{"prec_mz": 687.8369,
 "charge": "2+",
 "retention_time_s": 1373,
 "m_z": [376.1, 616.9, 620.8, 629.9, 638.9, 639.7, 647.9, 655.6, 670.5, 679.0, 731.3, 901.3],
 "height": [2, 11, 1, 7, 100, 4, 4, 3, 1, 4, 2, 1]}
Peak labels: [(731.3, "b7"), (901.3, "b9-98"), (638.9, "prec-98(2+)"), (679.0, "prec-18(2+)")]
Interpretation: (tmt)-GGGGSGETS(ph)K(tmt)
Confidence: 40%
Could also be: (tmt)-GGGGSGET(ph)SK(tmt) [20%]
The fragments leave the site open.
Neutral mass: 1373.659 Da

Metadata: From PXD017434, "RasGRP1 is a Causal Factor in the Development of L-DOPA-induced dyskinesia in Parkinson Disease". The sample under study is from Mus musculus. Sample details: material: striatum; treatment: L-DOPA; extract: phosphopeptide enrichment (Fe-NTA). Proteins were cut into peptides with trypsin. The spectra come from Orbitrap Fusion, and fragmentation was by CID. Fragment tolerance: 0.5 m/z.